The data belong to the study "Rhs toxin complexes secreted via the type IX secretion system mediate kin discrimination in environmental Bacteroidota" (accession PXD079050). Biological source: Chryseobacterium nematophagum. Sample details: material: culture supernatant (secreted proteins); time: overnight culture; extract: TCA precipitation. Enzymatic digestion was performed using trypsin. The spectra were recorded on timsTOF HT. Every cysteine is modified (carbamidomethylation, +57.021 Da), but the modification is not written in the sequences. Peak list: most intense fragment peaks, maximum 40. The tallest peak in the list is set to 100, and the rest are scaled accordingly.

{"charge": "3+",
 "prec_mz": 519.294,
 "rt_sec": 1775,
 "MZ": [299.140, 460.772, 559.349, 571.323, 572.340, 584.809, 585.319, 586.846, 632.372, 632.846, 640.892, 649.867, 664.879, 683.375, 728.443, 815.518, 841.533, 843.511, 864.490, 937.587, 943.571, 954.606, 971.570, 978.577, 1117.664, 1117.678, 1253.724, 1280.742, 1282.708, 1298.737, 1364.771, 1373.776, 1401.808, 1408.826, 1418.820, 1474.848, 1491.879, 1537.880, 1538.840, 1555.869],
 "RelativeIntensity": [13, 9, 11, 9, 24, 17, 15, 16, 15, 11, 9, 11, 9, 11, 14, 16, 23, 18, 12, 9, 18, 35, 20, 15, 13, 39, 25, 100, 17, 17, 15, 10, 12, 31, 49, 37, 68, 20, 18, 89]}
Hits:
1) M(ox)KYYLIRPSLQK | high
Modifications: oxidation on M1
Molecular formula: C72H118N18O18S
Monoisotopic mass: 1554.8592 Da
Matched intensity: 44%
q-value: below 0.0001
Marked peaks: {"1280.742": "y10", "1555.869": "precursor", "1117.678": "y9", "954.606": "y8", "1408.826": "y11", "572.340": "y5", "841.533": "y7", "584.809": "b9++", "728.443": "y6", "559.349": "y9++", "632.846": "b10-NH3++", "937.587": "y8-NH3"}